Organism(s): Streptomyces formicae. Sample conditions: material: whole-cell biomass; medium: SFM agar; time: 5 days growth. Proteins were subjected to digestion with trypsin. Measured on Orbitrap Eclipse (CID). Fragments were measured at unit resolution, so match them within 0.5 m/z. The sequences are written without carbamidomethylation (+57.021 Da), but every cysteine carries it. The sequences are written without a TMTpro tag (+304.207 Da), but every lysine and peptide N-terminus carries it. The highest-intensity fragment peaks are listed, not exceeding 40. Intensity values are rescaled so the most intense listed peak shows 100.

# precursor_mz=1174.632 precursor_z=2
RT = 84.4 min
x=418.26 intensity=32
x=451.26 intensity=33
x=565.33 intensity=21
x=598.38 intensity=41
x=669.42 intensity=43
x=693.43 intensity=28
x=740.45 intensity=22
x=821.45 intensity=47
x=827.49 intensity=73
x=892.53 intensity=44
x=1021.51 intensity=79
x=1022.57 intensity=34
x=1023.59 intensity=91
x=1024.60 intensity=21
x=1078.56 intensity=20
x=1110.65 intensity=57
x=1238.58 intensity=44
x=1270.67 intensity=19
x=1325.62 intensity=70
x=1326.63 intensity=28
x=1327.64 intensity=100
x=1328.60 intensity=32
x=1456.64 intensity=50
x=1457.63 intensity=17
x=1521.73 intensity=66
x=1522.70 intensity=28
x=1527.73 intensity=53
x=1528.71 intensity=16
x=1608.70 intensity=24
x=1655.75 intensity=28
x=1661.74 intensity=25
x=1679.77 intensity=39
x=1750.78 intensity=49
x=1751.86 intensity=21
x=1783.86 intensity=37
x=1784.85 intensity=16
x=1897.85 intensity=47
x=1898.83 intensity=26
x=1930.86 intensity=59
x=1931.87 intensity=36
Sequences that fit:
1) IFGAQAEGCSPVSAAFK | 99%
Formula: C93[13C]14H168N22[15N]4O30S
Cleavages seen: 14 of 16
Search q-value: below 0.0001
Order not fixed by the main ion series: G3-A4, P11-V12
Peak labels:
ion	m/z
y_10+	1327.64
y_7+	1023.59
b_7+	1021.51
y_5+	827.49
b_10+	1325.62
b_12+	1521.73
y_16+	1930.86
y_8+	1110.65
y_12+	1527.73
y_11+	1456.64
b_15+	1750.78
b_5+	821.45
b_16+	1897.85
b_6+	892.53
b_9+	1238.58
y_3+	669.42
y_2+	598.38
b_14+	1679.77
y_15+	1783.86
y_16+ M+1	1931.87
b_7+ M+1	1022.57
y_1+	451.26
y_10+ M+1	1328.60
b_1+	418.26
y_13+	1655.75
b_10+ M+1	1326.63
b_12+ M+1	1522.70
b_4+	693.43
b_16+ M+1	1898.83
b_14-H2O+	1661.74
b_13+	1608.70
y_4+	740.45
y_7+ M+1	1024.60
b_2+	565.33
b_15+ M+1	1751.86
b_8+	1078.56
y_9+	1270.67
y_11+ M+1	1457.63
y_12+ M+1	1528.71
y_15+ M+1	1784.85